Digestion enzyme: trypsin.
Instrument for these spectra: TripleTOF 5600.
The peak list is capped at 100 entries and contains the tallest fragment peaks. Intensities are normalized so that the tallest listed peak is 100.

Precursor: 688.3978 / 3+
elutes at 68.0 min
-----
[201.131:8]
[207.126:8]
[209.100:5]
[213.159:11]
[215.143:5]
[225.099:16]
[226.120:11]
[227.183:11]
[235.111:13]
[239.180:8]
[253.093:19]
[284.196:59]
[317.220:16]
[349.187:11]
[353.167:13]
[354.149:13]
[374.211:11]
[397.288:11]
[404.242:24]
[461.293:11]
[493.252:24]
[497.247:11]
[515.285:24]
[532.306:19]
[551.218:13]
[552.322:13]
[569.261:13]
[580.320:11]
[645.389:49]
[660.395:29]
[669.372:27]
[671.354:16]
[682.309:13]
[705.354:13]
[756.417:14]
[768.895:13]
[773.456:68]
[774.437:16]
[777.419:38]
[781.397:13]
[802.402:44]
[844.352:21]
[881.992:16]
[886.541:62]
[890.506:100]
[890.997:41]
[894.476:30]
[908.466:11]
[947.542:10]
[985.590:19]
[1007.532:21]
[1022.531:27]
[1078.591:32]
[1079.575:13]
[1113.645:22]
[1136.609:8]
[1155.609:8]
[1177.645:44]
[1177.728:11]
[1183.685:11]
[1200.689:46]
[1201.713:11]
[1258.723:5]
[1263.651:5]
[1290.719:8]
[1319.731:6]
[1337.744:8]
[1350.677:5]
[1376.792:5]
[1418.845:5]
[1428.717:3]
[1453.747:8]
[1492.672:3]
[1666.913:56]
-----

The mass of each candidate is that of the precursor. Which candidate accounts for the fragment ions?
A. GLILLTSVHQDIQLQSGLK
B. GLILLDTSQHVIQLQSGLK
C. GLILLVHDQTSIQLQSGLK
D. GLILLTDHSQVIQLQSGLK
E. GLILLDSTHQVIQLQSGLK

Answer: D
b and y ions matched in the spectrum: 12 for A, 16 for B, 12 for C, 18 for D and 15 for E.

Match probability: 0.99
Peak assignments:
317.220 → y3
532.306 → y5
645.389 → y6
773.456 → y7
886.541 → y8
985.590 → y9
1113.645 → y10
1200.689 → y11
1337.744 → y12
669.372 → y12++
777.419 → y14++
1666.913 → y15
890.506 → y16++
284.196 → b3
397.288 → b4
1078.591 → b10
1177.645 → b11
1290.719 → b12
515.285 → y5-NH3
756.417 → y7-NH3
1183.685 → y11-NH3
1319.731 → y12-H2O
768.895 → y14-NH3++
881.992 → y16-NH3++
580.320 → b11-H2O++
213.159 → internal VI
225.099 → internal HS
253.093 → internal DH